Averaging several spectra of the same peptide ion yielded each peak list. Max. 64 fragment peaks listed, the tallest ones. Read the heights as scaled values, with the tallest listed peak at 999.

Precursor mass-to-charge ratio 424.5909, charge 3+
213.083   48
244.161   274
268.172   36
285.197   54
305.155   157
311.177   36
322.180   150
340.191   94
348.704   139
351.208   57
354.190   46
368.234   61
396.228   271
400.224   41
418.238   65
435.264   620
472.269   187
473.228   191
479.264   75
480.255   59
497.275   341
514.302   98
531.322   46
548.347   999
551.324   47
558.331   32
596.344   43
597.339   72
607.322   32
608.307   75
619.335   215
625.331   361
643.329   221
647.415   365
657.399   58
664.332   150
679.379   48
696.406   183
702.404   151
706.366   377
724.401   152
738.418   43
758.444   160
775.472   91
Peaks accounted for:
ion	m/z
y2	322.180
y3	435.264
y4	548.347
y5	647.415
y6	775.472
y9++	558.331
b2	285.197
b4	497.275
b5	625.331
b6	724.401
y2-NH3	305.155
y3-NH3	418.238
y4-NH3	531.322
y6-NH3	758.444
b2-NH3	268.172
b4-H2O	479.264
b4-NH3	480.255
b5-H2O	607.322
b5-NH3	608.307
b6-NH3++	354.190
a5	597.339
a6	696.406
int. PD	213.083
Putative peptide: RKPDQVIIFR [confident]
Modifications: none | Chemical formula: C58H98N18O14 | Theoretical neutral mass: 1270.7510 Da | Intensity explained: 60% | Order not shown by the fragments: P3-D4, F9-R10

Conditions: This sample is of Zea mays origin. The spectra were recorded with CID fragmentation.